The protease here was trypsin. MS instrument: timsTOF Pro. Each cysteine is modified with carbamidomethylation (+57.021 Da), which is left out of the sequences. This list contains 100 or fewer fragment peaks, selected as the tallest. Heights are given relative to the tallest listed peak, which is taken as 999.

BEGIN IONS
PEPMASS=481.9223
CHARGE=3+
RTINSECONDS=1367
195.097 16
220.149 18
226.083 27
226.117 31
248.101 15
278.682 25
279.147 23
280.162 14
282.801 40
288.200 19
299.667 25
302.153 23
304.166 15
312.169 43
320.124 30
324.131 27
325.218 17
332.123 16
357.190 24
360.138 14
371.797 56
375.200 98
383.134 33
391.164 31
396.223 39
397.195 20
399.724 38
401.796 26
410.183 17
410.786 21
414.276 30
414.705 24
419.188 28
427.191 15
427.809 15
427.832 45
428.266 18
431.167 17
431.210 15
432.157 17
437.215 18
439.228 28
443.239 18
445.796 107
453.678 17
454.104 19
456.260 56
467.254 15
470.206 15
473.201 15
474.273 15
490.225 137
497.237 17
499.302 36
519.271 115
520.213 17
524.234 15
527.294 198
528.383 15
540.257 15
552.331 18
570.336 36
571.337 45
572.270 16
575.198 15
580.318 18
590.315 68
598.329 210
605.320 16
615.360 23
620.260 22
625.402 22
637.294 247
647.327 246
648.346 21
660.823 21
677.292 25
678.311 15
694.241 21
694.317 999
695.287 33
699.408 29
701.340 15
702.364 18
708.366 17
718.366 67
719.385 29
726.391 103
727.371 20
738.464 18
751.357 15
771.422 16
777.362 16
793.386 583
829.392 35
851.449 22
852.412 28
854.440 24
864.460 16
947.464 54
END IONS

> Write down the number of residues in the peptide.
Peptide length = 14 residues.

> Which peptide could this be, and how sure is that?
RGIEAAQAGAACLR
P(correct): 0.99
Competing matches: none

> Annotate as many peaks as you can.
y6 (647.327) | b6 (598.329) | b5 (527.294) | y4 (519.271) | b7 (726.391) | y5 (590.315) | y7 (718.366) | b4 (456.260) | a5 (499.302) | a6 (570.336) | y8-NH3 (829.392) | b4-NH3 (439.228) | b6++ (299.667) | b9 (854.440) | y2 (288.200) | b6-H2O (580.318) | b7-H2O (708.366) | y3-NH3 (431.210) | y7-NH3 (701.340)

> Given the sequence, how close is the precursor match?
The calculated m/z comes out at 481.9210, for an error of +2.7 ppm.

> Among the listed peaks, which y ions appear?
y2, y4, y5, y6 and y7.

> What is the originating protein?
4-hydroxy-3-methylbut-2-en-1-yl diphosphate synthase (flavodoxin) (ispG, Q9A9W0), residues 100 to 113.

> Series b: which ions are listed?
b4, b5, b6, b7 and b9.